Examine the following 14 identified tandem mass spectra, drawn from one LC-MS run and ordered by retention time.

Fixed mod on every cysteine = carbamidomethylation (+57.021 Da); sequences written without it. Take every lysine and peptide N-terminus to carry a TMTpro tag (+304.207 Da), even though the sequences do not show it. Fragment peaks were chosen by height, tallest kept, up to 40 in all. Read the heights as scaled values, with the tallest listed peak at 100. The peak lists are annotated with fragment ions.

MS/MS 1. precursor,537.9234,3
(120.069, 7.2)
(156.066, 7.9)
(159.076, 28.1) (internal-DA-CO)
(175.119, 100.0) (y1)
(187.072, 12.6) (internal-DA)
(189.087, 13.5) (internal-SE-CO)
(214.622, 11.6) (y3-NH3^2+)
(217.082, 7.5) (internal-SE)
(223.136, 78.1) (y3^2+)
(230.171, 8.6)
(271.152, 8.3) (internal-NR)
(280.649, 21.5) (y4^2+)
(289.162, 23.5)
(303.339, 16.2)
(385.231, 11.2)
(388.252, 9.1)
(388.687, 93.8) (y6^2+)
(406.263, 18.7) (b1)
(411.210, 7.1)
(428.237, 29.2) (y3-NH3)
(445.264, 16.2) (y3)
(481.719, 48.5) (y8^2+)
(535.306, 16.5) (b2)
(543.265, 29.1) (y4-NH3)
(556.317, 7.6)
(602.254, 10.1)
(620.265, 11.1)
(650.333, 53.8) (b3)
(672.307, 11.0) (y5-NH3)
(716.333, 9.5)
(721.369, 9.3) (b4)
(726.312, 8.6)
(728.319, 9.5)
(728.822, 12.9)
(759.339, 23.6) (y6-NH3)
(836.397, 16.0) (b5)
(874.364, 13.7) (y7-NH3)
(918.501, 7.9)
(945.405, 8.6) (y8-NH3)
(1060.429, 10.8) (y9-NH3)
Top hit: TEDADSEDNRR
Est. probability: 99%
Lower-ranked matches: none

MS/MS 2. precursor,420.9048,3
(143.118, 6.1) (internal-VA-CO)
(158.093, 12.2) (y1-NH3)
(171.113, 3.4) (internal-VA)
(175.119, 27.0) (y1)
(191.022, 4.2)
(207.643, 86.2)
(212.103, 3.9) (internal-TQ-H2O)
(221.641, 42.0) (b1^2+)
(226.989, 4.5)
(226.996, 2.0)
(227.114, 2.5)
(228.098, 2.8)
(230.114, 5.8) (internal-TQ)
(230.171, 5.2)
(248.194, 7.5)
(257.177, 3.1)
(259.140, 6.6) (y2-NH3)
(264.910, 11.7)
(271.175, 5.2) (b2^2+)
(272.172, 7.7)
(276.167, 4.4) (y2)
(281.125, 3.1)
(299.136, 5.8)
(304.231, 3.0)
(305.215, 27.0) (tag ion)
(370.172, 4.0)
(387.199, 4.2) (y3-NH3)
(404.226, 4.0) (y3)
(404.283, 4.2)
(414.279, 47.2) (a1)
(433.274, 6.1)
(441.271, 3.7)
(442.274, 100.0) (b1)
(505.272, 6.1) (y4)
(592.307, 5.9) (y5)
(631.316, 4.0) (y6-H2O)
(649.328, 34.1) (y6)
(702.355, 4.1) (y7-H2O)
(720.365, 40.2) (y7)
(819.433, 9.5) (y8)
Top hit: HVAGSTQTR
Est. probability: 99%
Lower-ranked matches: none

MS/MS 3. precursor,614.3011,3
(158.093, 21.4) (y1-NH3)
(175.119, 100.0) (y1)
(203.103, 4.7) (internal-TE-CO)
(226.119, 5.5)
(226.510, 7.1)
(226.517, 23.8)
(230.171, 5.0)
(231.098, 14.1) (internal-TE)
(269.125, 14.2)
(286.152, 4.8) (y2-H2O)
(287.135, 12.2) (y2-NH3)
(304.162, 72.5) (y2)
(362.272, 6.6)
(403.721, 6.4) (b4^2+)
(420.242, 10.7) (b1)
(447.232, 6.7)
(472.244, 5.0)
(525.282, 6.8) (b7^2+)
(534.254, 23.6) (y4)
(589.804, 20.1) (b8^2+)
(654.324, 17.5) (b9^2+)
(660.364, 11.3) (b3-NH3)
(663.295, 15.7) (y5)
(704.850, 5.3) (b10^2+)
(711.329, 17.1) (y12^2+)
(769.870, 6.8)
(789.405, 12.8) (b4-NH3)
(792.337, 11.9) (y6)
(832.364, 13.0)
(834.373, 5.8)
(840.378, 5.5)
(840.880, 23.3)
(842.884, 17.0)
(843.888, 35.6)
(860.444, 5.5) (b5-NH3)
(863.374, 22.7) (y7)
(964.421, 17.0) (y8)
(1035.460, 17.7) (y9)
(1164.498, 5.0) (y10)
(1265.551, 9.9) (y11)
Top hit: DRTEATAEETEER
Est. probability: 99%
Lower-ranked matches: none

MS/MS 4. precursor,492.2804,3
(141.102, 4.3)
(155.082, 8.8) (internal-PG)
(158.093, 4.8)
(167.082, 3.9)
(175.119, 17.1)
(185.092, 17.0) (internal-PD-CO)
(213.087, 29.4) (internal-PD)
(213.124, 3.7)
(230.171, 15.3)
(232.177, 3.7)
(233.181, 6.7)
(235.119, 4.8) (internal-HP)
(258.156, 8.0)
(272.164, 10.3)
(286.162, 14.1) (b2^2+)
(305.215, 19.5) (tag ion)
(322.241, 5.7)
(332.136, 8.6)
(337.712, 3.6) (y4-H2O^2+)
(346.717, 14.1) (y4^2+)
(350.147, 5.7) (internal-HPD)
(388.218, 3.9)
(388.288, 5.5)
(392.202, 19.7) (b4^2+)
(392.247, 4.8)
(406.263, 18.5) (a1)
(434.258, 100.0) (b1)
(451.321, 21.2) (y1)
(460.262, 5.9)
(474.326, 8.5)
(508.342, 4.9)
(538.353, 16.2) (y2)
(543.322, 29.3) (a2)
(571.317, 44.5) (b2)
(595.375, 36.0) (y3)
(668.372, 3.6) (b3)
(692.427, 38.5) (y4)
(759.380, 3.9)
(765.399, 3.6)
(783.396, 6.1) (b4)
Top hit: EHPDPGSK
Est. probability: 90%
Lower-ranked matches: none

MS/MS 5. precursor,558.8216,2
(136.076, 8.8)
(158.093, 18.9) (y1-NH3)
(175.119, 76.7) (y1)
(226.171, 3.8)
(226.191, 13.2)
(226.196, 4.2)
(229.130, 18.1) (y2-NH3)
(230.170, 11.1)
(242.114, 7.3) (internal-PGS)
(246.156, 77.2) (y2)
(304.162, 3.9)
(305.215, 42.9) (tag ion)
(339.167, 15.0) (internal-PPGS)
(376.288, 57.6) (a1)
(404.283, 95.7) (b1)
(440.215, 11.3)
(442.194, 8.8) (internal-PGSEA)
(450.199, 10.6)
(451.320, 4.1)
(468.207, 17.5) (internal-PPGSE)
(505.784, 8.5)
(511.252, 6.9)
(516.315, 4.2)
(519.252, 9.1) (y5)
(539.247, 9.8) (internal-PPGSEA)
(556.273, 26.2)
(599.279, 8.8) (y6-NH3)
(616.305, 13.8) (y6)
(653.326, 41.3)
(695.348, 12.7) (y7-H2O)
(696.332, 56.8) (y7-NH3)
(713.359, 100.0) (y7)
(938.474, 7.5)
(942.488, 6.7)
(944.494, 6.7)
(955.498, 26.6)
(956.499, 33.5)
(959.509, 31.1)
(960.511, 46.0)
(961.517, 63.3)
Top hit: VPPGSEAR
Est. probability: 98%
Lower-ranked matches: none

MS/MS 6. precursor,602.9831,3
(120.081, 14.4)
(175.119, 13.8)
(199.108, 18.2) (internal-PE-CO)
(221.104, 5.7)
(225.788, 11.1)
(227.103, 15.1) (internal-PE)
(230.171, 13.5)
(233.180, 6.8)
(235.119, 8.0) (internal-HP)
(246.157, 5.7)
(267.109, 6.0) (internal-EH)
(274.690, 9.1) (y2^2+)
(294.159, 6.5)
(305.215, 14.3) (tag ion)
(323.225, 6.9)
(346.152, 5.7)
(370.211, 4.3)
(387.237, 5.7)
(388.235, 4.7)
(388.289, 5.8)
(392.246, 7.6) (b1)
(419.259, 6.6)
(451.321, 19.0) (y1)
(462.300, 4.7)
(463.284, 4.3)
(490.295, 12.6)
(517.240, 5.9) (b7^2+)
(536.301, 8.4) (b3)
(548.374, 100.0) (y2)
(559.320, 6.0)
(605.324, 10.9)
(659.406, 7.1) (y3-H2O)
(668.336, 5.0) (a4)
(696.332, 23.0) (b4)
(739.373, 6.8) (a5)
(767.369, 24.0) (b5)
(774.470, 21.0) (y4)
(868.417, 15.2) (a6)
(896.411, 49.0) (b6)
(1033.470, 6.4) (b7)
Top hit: SGSCAEHPEPK
Est. probability: 99%
Lower-ranked matches: none

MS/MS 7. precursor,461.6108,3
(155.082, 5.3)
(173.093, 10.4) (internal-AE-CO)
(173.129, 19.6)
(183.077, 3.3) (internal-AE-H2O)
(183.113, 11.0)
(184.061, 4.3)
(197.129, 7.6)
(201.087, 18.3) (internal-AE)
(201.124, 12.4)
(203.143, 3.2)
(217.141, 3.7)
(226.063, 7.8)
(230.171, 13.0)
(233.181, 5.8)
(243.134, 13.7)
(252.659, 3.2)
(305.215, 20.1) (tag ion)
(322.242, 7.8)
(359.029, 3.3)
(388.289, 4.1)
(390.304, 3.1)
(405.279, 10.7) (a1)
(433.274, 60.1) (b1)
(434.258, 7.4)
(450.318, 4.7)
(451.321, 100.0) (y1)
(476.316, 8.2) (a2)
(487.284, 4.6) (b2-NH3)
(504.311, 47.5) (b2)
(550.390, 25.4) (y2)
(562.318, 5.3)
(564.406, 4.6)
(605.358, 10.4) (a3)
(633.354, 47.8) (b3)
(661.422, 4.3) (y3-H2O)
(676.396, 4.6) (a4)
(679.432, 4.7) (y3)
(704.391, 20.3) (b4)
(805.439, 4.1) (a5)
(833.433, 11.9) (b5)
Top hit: QAEAEVK
Est. probability: 99%
Lower-ranked matches: none

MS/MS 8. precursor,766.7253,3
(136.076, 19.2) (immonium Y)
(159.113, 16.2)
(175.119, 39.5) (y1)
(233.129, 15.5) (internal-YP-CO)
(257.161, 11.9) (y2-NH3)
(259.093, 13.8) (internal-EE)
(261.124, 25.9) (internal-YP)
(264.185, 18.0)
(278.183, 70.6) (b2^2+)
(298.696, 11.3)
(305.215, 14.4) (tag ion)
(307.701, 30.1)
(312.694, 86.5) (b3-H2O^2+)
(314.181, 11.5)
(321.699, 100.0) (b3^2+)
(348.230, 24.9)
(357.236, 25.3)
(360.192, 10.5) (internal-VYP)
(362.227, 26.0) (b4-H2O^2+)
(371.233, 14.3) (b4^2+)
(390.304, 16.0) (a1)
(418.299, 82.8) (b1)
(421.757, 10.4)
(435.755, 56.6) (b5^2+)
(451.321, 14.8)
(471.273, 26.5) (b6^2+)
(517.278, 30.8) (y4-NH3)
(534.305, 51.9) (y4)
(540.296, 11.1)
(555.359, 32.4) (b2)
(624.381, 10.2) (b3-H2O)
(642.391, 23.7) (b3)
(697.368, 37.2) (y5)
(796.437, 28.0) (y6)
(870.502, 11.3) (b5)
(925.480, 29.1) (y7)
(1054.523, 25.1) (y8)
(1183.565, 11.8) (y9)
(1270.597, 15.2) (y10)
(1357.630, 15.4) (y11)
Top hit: LHSVEASSEEEVYPYVR
Est. probability: 99%
Lower-ranked matches: none

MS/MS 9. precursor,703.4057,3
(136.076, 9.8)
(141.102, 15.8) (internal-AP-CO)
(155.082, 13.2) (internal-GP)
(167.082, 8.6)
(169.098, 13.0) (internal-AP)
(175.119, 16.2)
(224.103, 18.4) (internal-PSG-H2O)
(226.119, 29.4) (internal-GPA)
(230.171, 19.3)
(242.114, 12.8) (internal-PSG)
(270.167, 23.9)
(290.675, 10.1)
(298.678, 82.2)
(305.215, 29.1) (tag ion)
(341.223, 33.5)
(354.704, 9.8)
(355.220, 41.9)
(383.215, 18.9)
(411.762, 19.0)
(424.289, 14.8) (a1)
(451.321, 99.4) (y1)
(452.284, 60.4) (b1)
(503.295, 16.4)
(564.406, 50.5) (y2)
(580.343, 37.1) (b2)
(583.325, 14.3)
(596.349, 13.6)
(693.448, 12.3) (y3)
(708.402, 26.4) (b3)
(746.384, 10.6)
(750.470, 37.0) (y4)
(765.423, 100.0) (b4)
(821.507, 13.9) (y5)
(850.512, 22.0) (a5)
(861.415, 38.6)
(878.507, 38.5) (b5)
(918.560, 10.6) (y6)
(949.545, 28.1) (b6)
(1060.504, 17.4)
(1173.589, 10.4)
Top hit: FQQGIAPSGPAGELK
Est. probability: 99%
Lower-ranked matches: none

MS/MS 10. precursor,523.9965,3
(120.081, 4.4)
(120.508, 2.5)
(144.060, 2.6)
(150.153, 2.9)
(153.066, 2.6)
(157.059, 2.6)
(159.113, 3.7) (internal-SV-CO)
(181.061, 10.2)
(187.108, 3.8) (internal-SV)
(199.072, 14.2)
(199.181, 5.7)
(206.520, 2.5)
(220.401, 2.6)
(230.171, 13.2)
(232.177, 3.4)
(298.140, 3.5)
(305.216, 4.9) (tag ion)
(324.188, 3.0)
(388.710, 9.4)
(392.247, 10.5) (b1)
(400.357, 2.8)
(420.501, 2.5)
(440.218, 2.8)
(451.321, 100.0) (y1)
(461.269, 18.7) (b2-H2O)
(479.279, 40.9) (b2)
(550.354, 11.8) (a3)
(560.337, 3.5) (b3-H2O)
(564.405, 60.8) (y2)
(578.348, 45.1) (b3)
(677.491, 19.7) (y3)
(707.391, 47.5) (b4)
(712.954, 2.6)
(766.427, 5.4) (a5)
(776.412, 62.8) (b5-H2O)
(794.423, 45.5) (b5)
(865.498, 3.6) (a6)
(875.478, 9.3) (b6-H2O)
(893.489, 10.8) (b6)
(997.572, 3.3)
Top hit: SSVESVLIK
Est. probability: 99%
Lower-ranked matches: none

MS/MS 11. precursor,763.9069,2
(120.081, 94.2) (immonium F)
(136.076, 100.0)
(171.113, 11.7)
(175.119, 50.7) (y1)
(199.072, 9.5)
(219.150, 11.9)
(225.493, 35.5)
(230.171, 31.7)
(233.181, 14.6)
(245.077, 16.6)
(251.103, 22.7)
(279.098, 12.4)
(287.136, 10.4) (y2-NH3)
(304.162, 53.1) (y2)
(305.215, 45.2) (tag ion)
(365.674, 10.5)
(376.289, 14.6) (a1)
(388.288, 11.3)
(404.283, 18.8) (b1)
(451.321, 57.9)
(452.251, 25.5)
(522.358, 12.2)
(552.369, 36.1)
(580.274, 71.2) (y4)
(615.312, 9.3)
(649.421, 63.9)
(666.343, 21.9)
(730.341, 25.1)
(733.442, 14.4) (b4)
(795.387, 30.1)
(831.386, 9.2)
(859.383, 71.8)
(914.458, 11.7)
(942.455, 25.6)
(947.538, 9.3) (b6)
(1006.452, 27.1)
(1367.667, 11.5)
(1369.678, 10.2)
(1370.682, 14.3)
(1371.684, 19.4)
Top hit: VLSEVDFEER
Est. probability: 99%
Lower-ranked matches: none

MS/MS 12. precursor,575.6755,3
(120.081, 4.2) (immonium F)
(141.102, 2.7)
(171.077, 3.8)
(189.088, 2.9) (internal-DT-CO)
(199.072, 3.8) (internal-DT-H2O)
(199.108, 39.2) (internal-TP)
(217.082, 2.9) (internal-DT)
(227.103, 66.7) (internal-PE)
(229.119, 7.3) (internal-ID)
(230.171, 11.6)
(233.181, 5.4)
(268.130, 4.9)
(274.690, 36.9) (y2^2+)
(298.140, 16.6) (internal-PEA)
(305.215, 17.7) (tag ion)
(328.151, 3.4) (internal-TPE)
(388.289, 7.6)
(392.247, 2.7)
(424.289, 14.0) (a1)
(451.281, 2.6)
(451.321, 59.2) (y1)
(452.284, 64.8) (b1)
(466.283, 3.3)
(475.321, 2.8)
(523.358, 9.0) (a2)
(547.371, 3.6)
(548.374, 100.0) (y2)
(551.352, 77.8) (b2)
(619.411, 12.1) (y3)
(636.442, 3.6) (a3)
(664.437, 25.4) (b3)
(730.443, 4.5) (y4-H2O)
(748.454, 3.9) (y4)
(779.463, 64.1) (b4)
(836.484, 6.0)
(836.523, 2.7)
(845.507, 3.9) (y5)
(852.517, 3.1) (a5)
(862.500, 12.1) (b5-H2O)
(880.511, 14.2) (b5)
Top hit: FVIDTPEAPK
Est. probability: 99%
Lower-ranked matches: none

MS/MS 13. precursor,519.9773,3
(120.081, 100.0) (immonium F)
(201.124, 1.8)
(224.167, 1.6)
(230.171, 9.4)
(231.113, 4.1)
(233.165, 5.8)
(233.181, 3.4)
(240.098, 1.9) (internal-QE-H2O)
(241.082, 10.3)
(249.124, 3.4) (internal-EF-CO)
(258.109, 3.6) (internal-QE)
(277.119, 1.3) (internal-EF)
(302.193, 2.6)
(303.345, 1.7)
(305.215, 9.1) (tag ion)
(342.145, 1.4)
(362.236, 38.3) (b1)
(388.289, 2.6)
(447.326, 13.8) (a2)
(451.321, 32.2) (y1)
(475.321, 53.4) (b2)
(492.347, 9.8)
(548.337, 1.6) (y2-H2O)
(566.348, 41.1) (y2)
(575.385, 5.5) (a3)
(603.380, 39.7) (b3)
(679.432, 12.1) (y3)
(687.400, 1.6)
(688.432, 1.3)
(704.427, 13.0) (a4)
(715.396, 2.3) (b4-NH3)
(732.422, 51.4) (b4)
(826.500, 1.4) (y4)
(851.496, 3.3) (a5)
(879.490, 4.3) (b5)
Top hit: GIQEFLDK
Est. probability: 99%
Lower-ranked matches: none

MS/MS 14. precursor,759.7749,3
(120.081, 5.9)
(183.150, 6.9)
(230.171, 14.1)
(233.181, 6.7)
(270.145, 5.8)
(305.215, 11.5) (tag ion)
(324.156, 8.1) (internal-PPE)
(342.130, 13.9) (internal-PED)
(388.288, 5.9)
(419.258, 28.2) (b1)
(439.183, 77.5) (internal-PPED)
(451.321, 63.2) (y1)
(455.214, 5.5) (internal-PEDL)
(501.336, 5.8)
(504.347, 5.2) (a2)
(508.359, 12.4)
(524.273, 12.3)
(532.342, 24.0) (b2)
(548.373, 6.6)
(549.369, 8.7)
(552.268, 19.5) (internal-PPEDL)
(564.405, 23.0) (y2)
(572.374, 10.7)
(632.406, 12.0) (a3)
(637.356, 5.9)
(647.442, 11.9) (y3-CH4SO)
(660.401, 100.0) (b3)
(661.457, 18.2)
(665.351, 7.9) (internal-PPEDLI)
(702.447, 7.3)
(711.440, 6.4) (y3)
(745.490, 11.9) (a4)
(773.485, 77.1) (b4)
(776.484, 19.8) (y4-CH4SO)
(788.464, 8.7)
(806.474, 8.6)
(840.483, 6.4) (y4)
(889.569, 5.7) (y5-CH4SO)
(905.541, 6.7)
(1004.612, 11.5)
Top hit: NLQIPPEDLIEM(+15.99)LK
Est. probability: 99%
Lower-ranked matches: none

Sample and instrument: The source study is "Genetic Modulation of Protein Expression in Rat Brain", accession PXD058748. The material is from Rattus norvegicus. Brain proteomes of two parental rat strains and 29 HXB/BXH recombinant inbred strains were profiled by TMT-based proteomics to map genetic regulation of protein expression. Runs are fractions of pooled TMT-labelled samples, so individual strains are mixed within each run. The sample: material: whole brain. Peptides were generated by digestion with trypsin. Mass spectrometer Orbitrap Fusion, fragmentation HCD.